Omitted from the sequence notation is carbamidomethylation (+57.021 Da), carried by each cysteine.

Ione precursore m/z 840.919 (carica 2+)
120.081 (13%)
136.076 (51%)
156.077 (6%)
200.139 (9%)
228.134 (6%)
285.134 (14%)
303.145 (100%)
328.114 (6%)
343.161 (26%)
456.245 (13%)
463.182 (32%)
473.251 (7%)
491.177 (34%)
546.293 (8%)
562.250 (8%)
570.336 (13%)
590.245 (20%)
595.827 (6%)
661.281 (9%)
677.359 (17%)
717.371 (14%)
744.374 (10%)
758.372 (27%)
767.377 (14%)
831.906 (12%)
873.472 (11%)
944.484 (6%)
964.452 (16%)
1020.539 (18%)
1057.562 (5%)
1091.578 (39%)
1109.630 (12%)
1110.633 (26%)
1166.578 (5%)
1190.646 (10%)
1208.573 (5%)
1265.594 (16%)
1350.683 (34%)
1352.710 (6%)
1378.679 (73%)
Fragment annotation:
303.145  y2 +HF
473.251  y4 +GI
717.371  y6 +PF
873.472  y7 +R
1020.539  y8 +F
1091.578  y9 +A
546.293  y9²⁺
1190.646  y10 +V
595.827  y10²⁺
677.359  y11²⁺ +Y
328.114  b3 +[Gln->pyro-Glu]-QTD
491.177  b4 +Y
590.245  b5 +V
661.281  b6 +A
964.452  b8 +FR
1208.573  b10 +PF
1265.594  b11 +G
1378.679  b12 +I
758.372  b13²⁺ +H
285.134  y2-H2O
463.182  a4
562.250  a5
1350.683  a12
831.906  precursor-H2O²⁺
120.081  imm F
136.076  imm Y
Candidate peptides: {"[Gln->pyro-Glu]-QTDYVAFRPFGIHF": "very likely"}
Molecular formula: C82H109N19O20
Calculated mass: 1679.8096 Da
Bond coverage: 10 of 13
Precursor neutral mass: 1679.823 Da
Order not shown by the fragments: Q1-D3, P9-F10

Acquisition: Experimental condition: organism: Synechococcus; treatment: cyanophage infection. Cleavage enzyme: trypsin. Instrument = Q Exactive; fragmentation = HCD.